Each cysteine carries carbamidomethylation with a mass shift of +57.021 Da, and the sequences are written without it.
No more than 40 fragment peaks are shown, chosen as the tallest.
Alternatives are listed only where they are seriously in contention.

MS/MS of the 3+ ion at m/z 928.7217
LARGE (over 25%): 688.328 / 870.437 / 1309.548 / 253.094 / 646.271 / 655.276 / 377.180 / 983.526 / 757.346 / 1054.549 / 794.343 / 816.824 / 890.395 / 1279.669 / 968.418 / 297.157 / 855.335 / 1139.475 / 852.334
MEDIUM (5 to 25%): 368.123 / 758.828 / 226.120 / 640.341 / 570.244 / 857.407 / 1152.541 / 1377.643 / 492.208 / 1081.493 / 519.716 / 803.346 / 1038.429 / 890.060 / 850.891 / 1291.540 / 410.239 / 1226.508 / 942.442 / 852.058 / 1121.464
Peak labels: 377.180 -> y3 +SDR, 492.208 -> y4 +D, 688.328 -> y6 +PV, 855.335 -> y7 +S(ph), 968.418 -> y8 +L, 1081.493 -> y9 +I, 1152.541 -> y10 +A, 1377.643 -> y12 +PQ, 253.094 -> b2 +DH, 368.123 -> b3 +D, 1038.429 -> b8, 519.716 -> b8++, 1139.475 -> b9 +T, 570.244 -> b9++, 1226.508 -> b10 +S, 816.824 -> b13++ +T(ph)PQ, 852.334 -> b14++ +A, 757.346 -> y7-H3PO4, 870.437 -> y8-H3PO4, 983.526 -> y9-H3PO4, 1054.549 -> y10-H3PO4, 1279.669 -> y12-H3PO4, 640.341 -> y12-H3PO4++, 1121.464 -> b9-H2O, 1309.548 -> b11-H3PO4, 655.276 -> b11-H3PO4++, 803.346 -> b14-H3PO4++, 226.120 -> int(PQ), 297.157 -> int(PQA), 410.239 -> int(PQAI)
Assignment: DHDQERQETST(ph)PQAILS(ph)PVDSDR
Confidence in the match: strong
Modifications: phosphorylation on T11 and phosphorylation on S17
Molecular formula: C106H172N34O50P2
Calculated mass: 2783.1437 Da
Precursor error: -0.1 ppm
Explained intensity: 81%
Bonds covered: 13 of 22
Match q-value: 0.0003
Protein match: AO13 ankyrin (unc-44, Q17343)
Protein positions: 6336-6358
Precursor neutral mass: 2783.143 Da
Order not fixed by the main ion series: D1-H2, Q4-E8, P12-Q13, P18-V19, S21-R23

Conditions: Sample: Caenorhabditis elegans. Experimental condition: material: whole animals, neuronal proteins labelled by TurboID; genotype: pan-neuronal pkc-1(A160E) gain of function; pan-neuronal TurboID; time: young adult; extract: streptavidin-enriched proteins, phosphopeptides. The enzyme used for digestion was trypsin. Fragment spectra were generated by HCD and measured on Q Exactive HF.